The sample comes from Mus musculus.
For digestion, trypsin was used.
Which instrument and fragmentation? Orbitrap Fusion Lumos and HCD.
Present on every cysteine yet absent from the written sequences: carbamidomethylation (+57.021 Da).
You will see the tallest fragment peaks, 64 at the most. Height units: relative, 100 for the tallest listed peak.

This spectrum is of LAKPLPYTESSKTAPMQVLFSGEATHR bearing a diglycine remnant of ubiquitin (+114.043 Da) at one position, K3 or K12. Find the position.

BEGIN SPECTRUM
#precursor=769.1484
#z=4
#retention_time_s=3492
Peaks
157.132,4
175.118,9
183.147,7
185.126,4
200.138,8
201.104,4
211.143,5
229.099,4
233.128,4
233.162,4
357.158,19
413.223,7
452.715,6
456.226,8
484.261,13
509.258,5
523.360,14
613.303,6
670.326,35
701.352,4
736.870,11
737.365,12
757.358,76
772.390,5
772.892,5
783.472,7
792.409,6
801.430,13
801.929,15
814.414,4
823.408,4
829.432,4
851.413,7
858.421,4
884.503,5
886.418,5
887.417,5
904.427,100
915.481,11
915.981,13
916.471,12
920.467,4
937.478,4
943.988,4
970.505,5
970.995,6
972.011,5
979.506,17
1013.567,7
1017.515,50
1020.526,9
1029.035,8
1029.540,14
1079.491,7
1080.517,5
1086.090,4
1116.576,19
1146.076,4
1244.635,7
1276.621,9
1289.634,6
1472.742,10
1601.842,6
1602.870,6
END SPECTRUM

b5 at 523.360, b7 at 783.472 and b9 at 1013.567 can be matched with the modification on K12, but not with it on K3. Site: K12. Peptide: LAKPLPYTESSK[+114.0429]TAPMQVLFSGEATHR.

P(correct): 99%
Matched peaks:
mz,ion
175.118,y1
413.223,y3
484.261,y4
613.303,y5
670.326,y6
757.358,y7
904.427,y8
452.715,y8++
1017.515,y9
509.258,y9++
1116.576,y10
1244.635,y11
1472.742,y13
736.870,y13++
772.390,y14++
943.988,y16++
1146.076,y20++
185.126,b2
523.360,b5
783.472,b7
1013.567,b9
1601.842,b14
801.430,b14++
915.481,b16++
979.506,b17++
1029.035,b18++
886.418,y8-H2O
887.417,y8-NH3
814.414,y15-NH3++
970.505,b17-H2O++
970.995,b17-NH3++
1020.526,b18-NH3++
157.132,a2
183.147,int(PL-CO)
200.138,int(AK)
201.104,int(PM-CO)
211.143,int(PL)
229.099,int(PM)
357.158,int(PMQ)
456.226,int(PMQV)
701.352,int(PLPYTE)
737.365,y13++ M+1
772.892,y14++ M+1
801.929,b14++ M+1
915.981,b16++ M+1
1029.540,b18++ M+1